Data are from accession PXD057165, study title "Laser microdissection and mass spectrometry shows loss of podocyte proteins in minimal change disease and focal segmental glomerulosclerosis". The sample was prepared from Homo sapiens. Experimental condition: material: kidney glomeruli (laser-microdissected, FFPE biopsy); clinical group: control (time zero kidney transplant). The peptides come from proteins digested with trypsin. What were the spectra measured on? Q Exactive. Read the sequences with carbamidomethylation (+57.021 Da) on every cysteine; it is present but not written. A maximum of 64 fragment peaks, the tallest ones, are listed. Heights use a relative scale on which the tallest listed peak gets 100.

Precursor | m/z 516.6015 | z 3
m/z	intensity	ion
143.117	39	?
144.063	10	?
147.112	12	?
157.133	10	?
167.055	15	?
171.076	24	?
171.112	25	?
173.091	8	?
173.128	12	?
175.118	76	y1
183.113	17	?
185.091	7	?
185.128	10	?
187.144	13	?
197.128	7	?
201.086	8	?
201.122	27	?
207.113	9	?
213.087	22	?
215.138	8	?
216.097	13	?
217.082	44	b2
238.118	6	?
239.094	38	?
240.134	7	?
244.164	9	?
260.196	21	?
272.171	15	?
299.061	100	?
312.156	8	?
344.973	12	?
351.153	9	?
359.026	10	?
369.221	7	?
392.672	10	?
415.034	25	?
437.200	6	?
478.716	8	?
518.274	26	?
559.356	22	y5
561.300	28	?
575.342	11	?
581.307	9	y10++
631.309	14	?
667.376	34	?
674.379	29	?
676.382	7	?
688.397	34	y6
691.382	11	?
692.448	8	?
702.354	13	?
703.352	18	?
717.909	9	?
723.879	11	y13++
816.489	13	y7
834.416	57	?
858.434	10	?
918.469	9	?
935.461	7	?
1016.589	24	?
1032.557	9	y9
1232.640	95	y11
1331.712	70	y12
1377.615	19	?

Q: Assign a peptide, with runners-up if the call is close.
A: TDVAESEKEGLLTR
Posterior probability: 0.99

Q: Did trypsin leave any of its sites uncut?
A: 1 in total, after K8.

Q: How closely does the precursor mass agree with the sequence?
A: Referenced to the computed m/z of 516.6019, the error is -0.8 ppm.